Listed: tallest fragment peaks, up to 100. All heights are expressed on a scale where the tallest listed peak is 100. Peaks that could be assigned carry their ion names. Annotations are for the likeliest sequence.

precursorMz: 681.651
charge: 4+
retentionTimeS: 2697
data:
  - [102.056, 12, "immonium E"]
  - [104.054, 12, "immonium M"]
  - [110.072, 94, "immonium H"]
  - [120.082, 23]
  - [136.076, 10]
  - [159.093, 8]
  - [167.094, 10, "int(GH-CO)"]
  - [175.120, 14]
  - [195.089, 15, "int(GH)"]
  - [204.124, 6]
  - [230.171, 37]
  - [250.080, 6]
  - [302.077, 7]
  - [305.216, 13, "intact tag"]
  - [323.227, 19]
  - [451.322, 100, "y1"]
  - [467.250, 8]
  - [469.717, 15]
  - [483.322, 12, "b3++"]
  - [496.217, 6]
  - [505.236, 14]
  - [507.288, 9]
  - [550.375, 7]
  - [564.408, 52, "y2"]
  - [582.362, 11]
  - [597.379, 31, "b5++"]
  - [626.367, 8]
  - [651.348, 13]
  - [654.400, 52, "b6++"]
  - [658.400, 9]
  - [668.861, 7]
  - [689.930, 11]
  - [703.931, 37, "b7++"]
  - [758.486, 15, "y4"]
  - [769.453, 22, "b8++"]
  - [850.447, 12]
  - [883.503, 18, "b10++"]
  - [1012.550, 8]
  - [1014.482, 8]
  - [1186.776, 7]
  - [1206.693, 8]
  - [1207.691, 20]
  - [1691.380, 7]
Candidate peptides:
1. [+304.2071]-DLK[+304.2071]LDNVMLDAEGHIK[+304.2071]: 0.99
Elemental formula: C102[13C]21H206N24[15N]6O35S
Theoretical neutral mass: 2722.5509 Da
Matched intensity: 61%
Backbone bonds with an ion: 9 of 15
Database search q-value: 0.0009
Source protein: Protein kinase C gamma type (Prkcg, P63318)
Organism: Mus musculus
Residues whose order the peaks leave open: D1-K3, L4-D5, L9-D10, A11-E12, G13-H14

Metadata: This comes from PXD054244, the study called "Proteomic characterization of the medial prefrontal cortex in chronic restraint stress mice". Sample organism: Mus musculus. Conditions of this sample: material: medial prefrontal cortex. Digestion of the proteins employed trypsin. What were the spectra measured on? Orbitrap Fusion Lumos.